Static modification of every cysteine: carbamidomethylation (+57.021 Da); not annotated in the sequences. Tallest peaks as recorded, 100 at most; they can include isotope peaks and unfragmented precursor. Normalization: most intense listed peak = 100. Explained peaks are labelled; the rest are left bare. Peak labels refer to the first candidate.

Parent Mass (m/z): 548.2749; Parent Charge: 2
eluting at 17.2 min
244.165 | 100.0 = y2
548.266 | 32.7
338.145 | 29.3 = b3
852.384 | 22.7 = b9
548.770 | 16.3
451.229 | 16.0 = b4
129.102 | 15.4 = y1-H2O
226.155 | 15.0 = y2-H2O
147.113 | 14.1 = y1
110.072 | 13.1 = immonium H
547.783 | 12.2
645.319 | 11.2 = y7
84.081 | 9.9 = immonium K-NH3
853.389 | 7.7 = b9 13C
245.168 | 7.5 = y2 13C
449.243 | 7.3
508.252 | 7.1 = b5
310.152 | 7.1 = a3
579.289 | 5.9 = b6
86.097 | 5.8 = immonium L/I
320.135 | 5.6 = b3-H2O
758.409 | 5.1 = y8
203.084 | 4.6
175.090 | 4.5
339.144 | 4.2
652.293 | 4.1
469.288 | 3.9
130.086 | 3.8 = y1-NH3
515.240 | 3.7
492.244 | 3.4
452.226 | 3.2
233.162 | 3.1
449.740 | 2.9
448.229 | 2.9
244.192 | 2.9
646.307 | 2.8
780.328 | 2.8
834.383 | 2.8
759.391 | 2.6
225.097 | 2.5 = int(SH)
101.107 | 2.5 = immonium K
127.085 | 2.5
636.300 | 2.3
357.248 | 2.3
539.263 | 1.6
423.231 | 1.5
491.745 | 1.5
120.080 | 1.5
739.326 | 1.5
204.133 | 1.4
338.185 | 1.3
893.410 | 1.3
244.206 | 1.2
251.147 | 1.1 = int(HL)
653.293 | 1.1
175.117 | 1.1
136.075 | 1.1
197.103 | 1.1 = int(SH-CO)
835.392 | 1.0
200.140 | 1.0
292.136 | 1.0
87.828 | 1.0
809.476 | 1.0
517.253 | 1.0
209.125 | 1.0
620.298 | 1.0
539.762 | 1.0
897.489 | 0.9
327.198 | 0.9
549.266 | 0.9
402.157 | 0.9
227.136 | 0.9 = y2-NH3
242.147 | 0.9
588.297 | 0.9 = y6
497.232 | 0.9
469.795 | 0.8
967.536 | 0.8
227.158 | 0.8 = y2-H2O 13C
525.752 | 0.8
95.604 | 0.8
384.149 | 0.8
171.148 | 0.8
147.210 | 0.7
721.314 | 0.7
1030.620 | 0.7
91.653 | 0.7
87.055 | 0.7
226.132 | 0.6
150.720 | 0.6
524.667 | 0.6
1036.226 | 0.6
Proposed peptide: [+42.0106]-ASHLGAGTDPK, probability 99%
Modified residues: acetylation on the N-terminus
Chemical formula: C46H74N14O17
Theoretical neutral mass: 1094.5356 Da
Error: -0.4 ppm
Organism: Psylliodes chrysocephalus
Observed mass: 1094.535 Da

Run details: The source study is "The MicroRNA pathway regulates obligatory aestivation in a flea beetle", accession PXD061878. The sample derives from Psylliodes chrysocephalus. Recorded for this sample: material: whole body, adult females (pool of 4). The enzyme used for digestion was trypsin. Acquisition details: instrument Q Exactive, fragmentation HCD.